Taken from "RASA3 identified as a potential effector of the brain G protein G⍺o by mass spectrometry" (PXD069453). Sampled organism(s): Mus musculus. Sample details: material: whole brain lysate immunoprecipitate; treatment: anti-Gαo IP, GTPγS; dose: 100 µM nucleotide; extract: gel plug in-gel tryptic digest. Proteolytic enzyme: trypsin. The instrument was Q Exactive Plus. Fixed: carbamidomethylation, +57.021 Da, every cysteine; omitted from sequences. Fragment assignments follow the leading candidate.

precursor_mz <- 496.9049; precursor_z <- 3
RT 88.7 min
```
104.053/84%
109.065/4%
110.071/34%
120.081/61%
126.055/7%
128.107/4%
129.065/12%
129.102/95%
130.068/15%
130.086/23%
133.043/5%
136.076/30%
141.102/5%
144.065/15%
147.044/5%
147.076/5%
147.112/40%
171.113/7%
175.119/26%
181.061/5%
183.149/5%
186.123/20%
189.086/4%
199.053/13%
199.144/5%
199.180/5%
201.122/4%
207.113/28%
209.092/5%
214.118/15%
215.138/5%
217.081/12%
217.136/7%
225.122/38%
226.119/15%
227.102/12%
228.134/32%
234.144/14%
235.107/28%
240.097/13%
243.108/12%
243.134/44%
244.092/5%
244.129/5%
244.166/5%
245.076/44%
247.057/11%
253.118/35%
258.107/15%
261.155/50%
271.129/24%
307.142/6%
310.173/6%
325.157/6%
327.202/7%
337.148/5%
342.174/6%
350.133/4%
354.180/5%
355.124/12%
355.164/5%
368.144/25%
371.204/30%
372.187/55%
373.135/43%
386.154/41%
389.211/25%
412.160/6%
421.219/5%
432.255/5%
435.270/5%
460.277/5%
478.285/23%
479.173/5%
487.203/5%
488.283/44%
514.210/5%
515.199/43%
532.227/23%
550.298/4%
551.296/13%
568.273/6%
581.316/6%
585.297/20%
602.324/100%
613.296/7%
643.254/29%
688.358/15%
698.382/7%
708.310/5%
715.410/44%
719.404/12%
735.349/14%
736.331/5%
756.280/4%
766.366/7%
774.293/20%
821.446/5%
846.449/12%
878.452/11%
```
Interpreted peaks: y1 +K = 147.112 | y2 +N = 261.155 | y3 +Q = 389.211 | y4 +V = 488.283 | y5 +N = 602.324 | y6 +L = 715.410 | y7 +M = 846.449 | b2 +[+42.0106]-EV = 271.129 | b3 +D = 386.154 | b4 +E = 515.199 | b5 +Q = 643.254 | b6 +M = 774.293 | y1-H2O = 129.102 | y1-NH3 = 130.086 | y2-NH3 = 244.129 | y3-H2O = 371.204 | y3-NH3 = 372.187 | y5-NH3 = 585.297 | y6-NH3 = 698.382 | b2-H2O = 253.118 | b3-H2O = 368.144 | b6-H2O = 756.280 | a1 = 144.065 | a2 = 243.134 | a4 = 487.203 | internal NV-CO = 186.123 | internal NV = 214.118 | internal DE-CO = 217.081 | internal LN = 228.134 | internal EQ-H2O = 240.097 | internal QN = 243.108 | internal DE = 245.076 | internal EQ = 258.107 | internal LNV = 327.202 | internal NVQ = 342.174 | internal DEQ-H2O = 355.124 | internal DEQ = 373.135 | immonium M = 104.053
Likeliest peptide: [+42.0106]-EVDEQMLNVQNK [0.80]; alternatively anything else [0.20]
Observed mass: 1487.693 Da